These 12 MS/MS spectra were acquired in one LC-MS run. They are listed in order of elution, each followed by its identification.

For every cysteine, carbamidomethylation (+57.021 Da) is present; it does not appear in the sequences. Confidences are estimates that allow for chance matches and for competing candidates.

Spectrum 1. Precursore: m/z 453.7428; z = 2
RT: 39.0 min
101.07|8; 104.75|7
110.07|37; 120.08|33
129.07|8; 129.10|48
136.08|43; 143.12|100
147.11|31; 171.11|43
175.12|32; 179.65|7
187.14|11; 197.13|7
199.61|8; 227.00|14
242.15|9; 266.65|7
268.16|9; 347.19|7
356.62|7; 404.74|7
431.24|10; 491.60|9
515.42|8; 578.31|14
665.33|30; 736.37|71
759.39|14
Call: AVASFQQR
Conf.: 0.99
Next best: none in contention
Modifications: none; Calculated mass: 905.4719 Da; Share of listed intensity explained: 55%; Protein match: ATP-dependent RNA helicase DDX54 (Ddx54, Q8K4L0); Taxon: Mus musculus
Explained peaks:
101.07 Imm-Q
120.08 Imm-F
143.12 a2
171.11 b2
175.12 y1
242.15 b3
431.24 y3
578.31 y4
665.33 y5
736.37 y6

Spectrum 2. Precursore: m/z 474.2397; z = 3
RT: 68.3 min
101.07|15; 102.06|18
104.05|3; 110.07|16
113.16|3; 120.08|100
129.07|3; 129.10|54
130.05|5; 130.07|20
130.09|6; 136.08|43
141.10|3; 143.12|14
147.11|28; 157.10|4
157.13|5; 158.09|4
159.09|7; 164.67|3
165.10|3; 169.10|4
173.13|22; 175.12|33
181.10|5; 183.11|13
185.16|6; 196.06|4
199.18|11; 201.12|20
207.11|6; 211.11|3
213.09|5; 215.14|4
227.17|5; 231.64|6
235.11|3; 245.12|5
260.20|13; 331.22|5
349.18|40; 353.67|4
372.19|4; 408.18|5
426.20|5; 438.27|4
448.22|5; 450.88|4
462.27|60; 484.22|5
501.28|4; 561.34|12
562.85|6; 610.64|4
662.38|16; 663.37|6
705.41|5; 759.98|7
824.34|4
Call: EGKEWETVLSSR
Conf.: 0.90
Next best: none in contention
Modifications: none; Calculated mass: 1419.6994 Da; Share of listed intensity explained: 28%; Protein match: Protein HIRA (Hira, Q61666); Taxon: Mus musculus
Explained peaks:
102.06 a1
158.09 y1-NH3
159.09 Imm-W
175.12 y1
231.64 y4^2
245.12 y2-NH3
349.18 y3
426.20 b4-H2O
462.27 y4
561.34 y5
662.38 y6

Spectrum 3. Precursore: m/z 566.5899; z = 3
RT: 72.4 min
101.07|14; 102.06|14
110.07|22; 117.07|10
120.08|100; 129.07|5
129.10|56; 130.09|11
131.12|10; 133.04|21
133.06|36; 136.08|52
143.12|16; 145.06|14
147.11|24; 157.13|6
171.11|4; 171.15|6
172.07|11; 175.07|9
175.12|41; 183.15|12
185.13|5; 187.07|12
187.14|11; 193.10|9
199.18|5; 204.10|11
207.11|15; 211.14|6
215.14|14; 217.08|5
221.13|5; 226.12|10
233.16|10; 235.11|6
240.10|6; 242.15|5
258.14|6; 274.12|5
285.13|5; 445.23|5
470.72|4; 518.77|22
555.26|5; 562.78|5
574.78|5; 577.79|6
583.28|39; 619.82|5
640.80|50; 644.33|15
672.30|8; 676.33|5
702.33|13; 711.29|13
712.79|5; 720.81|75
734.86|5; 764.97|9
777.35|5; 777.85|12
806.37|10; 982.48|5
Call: SGLCDEFSLENRDR
Conf.: 0.99
Next best: none in contention
Modifications: only the fixed ones; Calculated mass: 1696.7475 Da; Share of listed intensity explained: 42%; Protein match: ATPase family AAA domain-containing protein 5 (Atad5, Q4QY64); Taxon: Mus musculus
Explained peaks:
102.06 Imm-E
117.07 a2
120.08 Imm-F
133.04 Imm-C(cam)
145.06 b2
175.12 y1
258.14 b3
445.23 y7^2
518.77 y8^2
583.28 y9^2
640.80 y10^2
672.30 y5-NH3
720.81 y11^2
777.35 y12^2

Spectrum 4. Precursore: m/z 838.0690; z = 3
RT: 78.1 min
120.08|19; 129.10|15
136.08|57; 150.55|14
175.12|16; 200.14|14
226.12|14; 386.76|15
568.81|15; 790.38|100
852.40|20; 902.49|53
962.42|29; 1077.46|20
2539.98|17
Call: KGATGATTTIYAVEADGDPNAGFER
Conf.: 0.90
Next best: none in contention
Modifications: none; Calculated mass: 2511.1878 Da; Share of listed intensity explained: 77%; Protein match: Chromodomain-helicase-DNA-binding protein 1 (Chd1, P40201); Taxon: Mus musculus
Explained peaks:
120.08 b3-H2O^2
136.08 Imm-Y
175.12 y1
226.12 y3^2
568.81 b12^2
790.38 y7
902.49 b10
962.42 y9
1077.46 y10

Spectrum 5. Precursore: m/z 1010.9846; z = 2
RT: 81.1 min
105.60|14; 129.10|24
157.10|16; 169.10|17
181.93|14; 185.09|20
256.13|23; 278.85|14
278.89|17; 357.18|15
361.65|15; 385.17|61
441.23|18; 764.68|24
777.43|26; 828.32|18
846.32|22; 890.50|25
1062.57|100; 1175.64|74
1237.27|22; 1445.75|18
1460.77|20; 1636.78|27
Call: SPAESCDVLGDIQTCIKK
Conf.: 0.90
Next best: none in contention
Modifications: only the fixed ones; Calculated mass: 2019.9605 Da; Share of listed intensity explained: 73%; Protein match: Myb-binding protein 1A (Mybbp1a, Q7TPV4); Taxon: Mus musculus
Explained peaks:
129.10 y1-H2O
157.10 a2
169.10 internal PA
185.09 b2
256.13 b3
357.18 a4
385.17 b4
777.43 y6
828.32 b8-H2O
846.32 b8
890.50 y7
1062.57 y9
1175.64 y10
1636.78 y14

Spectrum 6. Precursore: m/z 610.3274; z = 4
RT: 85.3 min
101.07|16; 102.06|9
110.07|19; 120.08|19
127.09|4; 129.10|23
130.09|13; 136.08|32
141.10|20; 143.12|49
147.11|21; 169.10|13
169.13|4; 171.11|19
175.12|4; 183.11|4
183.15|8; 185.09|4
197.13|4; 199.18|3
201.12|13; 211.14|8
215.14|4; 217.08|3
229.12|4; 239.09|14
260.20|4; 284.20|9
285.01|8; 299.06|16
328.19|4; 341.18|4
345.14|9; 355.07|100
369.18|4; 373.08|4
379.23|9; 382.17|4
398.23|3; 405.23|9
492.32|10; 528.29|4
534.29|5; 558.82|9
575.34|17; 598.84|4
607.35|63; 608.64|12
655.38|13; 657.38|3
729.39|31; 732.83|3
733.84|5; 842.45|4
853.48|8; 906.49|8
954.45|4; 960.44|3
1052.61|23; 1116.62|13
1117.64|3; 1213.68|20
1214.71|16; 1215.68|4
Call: GIISEQGPSQEVPPILQHHMLK
Conf.: 0.90
Next best: none in contention
Modifications: none; Calculated mass: 2437.2788 Da; Share of listed intensity explained: 40%; Protein match: Nucleolar pre-ribosomal-associated protein 1 (Urb1, Q571H0); Taxon: Mus musculus
Explained peaks:
101.07 Imm-Q
102.06 Imm-E
110.07 Imm-H
129.10 y1-H2O
130.09 y1-NH3
143.12 a2
147.11 y1
171.11 b2
260.20 y2
284.20 b3
345.14 internal SEQ
405.23 y10^3
528.29 y4
558.82 y9^2
598.84 y10-NH3^2
607.35 y10^2
906.49 y7
1116.62 y9
1213.68 y10

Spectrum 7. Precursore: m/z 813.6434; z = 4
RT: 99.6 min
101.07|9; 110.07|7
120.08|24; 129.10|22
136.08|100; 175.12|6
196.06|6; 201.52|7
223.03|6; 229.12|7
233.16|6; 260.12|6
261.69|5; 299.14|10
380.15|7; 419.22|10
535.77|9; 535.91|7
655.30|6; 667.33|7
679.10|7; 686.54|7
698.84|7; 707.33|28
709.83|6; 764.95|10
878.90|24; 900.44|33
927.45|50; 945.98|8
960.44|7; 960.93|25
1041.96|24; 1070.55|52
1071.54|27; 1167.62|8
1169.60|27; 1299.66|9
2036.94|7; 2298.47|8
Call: ISRVEAEDLGVYYCFQGSHIPYTFGGGTK
Conf.: 0.90
Next best: none in contention
Modifications: only the fixed ones; Calculated mass: 3250.5393 Da; Share of listed intensity explained: 65%; Protein match: Anti-HIV fusion peptide monocolonal anitbody light chain vFP7.01 (A0A2S0DFI6); Taxon: Mus musculus
Explained peaks:
101.07 Imm-Q
110.07 Imm-H
120.08 Imm-F
129.10 y1-H2O
136.08 Imm-Y
229.12 internal VE
419.22 y5
535.77 b10^2
667.33 y7
878.90 y16^2
900.44 b8
927.45 y9
960.44 y17^2
1041.96 y18^2
1070.55 b10
1169.60 b11

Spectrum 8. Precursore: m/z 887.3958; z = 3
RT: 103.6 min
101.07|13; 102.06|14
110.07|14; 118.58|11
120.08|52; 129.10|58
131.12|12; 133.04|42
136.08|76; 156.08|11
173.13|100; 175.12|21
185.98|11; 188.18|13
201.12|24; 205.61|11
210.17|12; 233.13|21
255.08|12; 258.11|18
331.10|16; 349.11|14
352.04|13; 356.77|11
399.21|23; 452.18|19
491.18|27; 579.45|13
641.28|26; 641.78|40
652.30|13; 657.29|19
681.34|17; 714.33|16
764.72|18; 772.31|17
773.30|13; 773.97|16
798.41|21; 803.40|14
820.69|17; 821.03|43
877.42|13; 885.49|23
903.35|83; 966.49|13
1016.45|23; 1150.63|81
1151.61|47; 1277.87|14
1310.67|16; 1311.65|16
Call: SLPYDDKLAYAEDYIMDEEHSR
Conf.: 0.90
Next best: none in contention
Modifications: none; Calculated mass: 2659.1748 Da; Share of listed intensity explained: 37%; Protein match: Steroid hormone receptor ERR2 (Esrrb, Q61539); Taxon: Mus musculus
Explained peaks:
102.06 Imm-E
110.07 Imm-H
136.08 Imm-Y
173.13 a2
175.12 y1
201.12 b2
399.21 y3
452.18 y7^2
491.18 internal PYDD
657.29 y5
772.31 y6
820.69 y20^3
903.35 y7
1016.45 y8

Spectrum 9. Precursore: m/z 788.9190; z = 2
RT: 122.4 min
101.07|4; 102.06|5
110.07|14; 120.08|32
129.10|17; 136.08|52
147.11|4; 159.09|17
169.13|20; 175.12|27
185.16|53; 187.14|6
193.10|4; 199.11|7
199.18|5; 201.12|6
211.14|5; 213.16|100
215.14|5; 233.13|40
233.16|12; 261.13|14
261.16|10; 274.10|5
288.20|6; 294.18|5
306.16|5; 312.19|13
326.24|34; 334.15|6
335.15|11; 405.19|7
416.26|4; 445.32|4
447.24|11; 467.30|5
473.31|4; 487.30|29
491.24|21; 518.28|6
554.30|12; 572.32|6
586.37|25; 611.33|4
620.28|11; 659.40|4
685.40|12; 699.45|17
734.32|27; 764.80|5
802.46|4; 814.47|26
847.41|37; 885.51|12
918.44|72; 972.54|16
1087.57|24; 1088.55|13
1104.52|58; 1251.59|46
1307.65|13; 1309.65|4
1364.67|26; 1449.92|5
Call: LVIFWALNEGVCR
Conf.: 0.99
Next best: none in contention
Modifications: only the fixed ones; Calculated mass: 1575.8232 Da; Share of listed intensity explained: 58%; Protein match: E3 ubiquitin-protein ligase TRIP12 (Trip12, G5E870); Taxon: Mus musculus
Explained peaks:
102.06 Imm-E
120.08 Imm-F
159.09 Imm-W
175.12 y1
185.16 a2
213.16 b2
233.16 internal IF-CO
261.16 internal IF
306.16 internal FW-CO
326.24 b3
334.15 internal FW
335.15 y2
405.19 internal FWA
445.32 a4
447.24 internal IFW
473.31 b4
491.24 y4
518.28 internal IFWA
620.28 y5
659.40 b5
734.32 y6
847.41 y7
918.44 y8
1104.52 y9
1251.59 y10
1364.67 y11

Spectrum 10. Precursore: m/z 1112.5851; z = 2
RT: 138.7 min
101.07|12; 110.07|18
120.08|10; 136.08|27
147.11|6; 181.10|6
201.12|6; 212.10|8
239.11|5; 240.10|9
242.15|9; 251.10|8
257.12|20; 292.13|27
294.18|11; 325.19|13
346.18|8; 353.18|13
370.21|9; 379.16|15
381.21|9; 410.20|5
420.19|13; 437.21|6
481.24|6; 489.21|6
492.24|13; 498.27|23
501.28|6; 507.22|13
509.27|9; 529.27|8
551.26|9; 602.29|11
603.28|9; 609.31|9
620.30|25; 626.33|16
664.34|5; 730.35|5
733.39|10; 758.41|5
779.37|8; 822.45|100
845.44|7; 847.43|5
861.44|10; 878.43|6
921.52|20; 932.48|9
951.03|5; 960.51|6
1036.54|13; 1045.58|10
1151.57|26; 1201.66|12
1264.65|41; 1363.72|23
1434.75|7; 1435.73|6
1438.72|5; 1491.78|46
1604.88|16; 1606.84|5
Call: ISYQQLGAVLDDVPVQGFFK
Conf.: 0.99
Next best: none in contention
Modifications: none; Calculated mass: 2223.1576 Da; Share of listed intensity explained: 74%; Protein match: Protein RRP5 homolog (Pdcd11, Q6NS46); Taxon: Mus musculus
Explained peaks:
101.07 Imm-Q
120.08 Imm-F
136.08 Imm-Y
147.11 y1
201.12 b2
242.15 internal QL
251.10 internal SY
257.12 internal QQ
292.13 internal YQ
294.18 y2
325.19 internal PVQ
346.18 b3-H2O
370.21 internal QQL
379.16 internal SYQ
420.19 internal YQQ
481.24 y4-NH3
492.24 b4
498.27 y4
507.22 internal SYQQ
529.27 internal PVQGF
602.29 b5-H2O
603.28 b5-NH3
609.31 y5-NH3
620.30 b5
626.33 y5
733.39 b6
822.45 y7
861.44 b8
921.52 y8
960.51 b9
1036.54 y9
1151.57 y10
1264.65 y11
1363.72 y12
1434.75 y13
1491.78 y14

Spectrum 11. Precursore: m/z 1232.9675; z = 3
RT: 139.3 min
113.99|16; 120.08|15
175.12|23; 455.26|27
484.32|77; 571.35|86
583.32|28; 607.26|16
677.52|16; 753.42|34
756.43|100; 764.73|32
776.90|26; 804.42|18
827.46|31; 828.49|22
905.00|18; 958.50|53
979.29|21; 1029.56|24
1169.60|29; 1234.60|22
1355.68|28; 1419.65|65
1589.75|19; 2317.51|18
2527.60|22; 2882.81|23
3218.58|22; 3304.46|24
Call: AQAALQAVNSVQSGNLALAASAAAVDAGM[+15.9949]AMAGQSPVLR
Conf.: 0.90
Next best: none in contention
Modifications: oxidation on M29; Calculated mass: 3695.8723 Da; Share of listed intensity explained: 60%; Protein match: Polypyrimidine tract-binding protein 1 (Ptbp1, P17225); Taxon: Mus musculus
Explained peaks:
175.12 y1
455.26 b5
484.32 y4
571.35 y5
583.32 b6
753.42 b8
756.43 y7
827.46 y8
958.50 y9
1029.56 y10
1169.60 y12-CH4SO
1419.65 y14

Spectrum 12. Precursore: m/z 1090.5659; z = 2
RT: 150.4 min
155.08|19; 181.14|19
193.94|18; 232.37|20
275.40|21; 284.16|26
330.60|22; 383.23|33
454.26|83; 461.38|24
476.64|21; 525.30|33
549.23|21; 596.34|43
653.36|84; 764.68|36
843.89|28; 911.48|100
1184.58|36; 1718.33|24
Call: [+42.0106]-AVAVAAAGVLMGSEPGPAEELAK
Conf.: 0.90
Next best: none in contention
Modifications: acetylation on the N-terminus; Calculated mass: 2179.1195 Da; Share of listed intensity explained: 62%; Protein match: ATP-dependent RNA helicase DHX8 (Dhx8, A2A4P0); Taxon: Mus musculus
Explained peaks:
284.16 b3
383.23 b4
454.26 b5
525.30 b6
596.34 b7
653.36 b8
911.48 y9
1184.58 y12

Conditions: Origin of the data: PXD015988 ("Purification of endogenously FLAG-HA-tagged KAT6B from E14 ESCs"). The origin of the sample is Mus musculus. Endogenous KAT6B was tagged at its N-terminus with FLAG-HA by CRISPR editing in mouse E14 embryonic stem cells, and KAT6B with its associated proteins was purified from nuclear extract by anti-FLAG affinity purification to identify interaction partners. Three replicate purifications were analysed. The sample: strain: E14 embryonic stem cells; material: nuclear extract; genotype: endogenous N-terminal FLAG-HA-tagged Kat6b; treatment: FLAG affinity purification, bait KAT6B; extract: anti-FLAG pull-down eluate, in-gel trypsin digest. The peptides result from digestion with trypsin. Acquisition details: instrument Orbitrap Fusion Lumos, fragmentation HCD.